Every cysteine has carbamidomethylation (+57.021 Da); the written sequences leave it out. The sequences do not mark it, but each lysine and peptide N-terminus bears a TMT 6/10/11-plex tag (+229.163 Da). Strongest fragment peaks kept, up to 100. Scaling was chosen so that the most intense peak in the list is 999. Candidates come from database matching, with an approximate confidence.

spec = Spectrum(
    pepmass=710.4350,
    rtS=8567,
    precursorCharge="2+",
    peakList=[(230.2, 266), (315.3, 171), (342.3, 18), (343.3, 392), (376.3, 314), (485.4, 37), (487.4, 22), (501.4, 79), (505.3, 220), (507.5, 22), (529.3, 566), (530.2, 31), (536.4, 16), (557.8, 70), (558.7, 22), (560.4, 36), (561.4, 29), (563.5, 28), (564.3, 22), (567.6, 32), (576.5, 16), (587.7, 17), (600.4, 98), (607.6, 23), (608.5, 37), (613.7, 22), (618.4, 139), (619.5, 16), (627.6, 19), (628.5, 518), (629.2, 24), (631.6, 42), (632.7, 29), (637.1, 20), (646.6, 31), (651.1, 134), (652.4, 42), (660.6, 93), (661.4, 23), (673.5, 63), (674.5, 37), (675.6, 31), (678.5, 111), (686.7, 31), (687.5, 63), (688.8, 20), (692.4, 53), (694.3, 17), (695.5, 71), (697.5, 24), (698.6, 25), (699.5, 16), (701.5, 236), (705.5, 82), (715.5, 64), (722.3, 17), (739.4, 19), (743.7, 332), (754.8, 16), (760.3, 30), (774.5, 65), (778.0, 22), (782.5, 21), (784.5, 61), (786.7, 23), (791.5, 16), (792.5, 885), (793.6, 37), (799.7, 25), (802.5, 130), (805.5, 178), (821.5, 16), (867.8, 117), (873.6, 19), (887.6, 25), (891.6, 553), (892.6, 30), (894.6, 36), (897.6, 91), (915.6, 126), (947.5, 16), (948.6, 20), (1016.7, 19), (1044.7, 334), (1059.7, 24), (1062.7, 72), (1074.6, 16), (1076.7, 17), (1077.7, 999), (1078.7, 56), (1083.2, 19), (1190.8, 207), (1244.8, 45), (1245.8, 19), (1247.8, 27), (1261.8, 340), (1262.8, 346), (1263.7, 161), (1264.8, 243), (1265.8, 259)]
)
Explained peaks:
315.3	a1+
343.3	b1+
376.3	y1+
487.4	y2-H2O+
501.4	a2+
505.3	y2+
529.3	b2+
530.2	b2+ isotope
600.4	a3+ or y3-H2O+
618.4	y3+
619.5	y3+ isotope
628.5	b3+
697.5	b4-H2O+
701.5	parent-H2O++
705.5	y4+
715.5	b4+
784.5	b5-H2O+
792.5	y5+
793.6	y5+ isotope
802.5	b5+
873.6	y6-H2O+
887.6	a6+
891.6	y6+
892.6	y6+ isotope
897.6	b6-H2O+
915.6	b6+
1044.7	b7+
1059.7	y7-H2O+
1077.7	y7+
1078.7	y7+ isotope
ID: LWVSSLEK
Confidence: 99%
Mods: only the fixed ones
Elemental formula: C61[13C]8H112N12[15N]2O17
Mass error: +1.1 ppm
Matched intensity: 59%
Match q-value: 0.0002
Taxon: Homo sapiens
Order not shown by the fragments: none

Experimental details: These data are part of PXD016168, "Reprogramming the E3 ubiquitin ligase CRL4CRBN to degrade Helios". Organism of origin: Homo sapiens. Experimental condition: run type: fraction series; strain: Jurkat; material: cells; health: T-cell acute lymphoblastic leukemia cell line; time: 4 hours; tmt channels: vehicle (DMSO) x3, ALV1 1 µM, ALV2 1 µM; fraction: 15. The digesting enzyme was trypsin. Mass spectrometer Orbitrap Fusion Lumos, fragmentation CID. Low-resolution MS/MS; allow 0.5 m/z on fragment masses.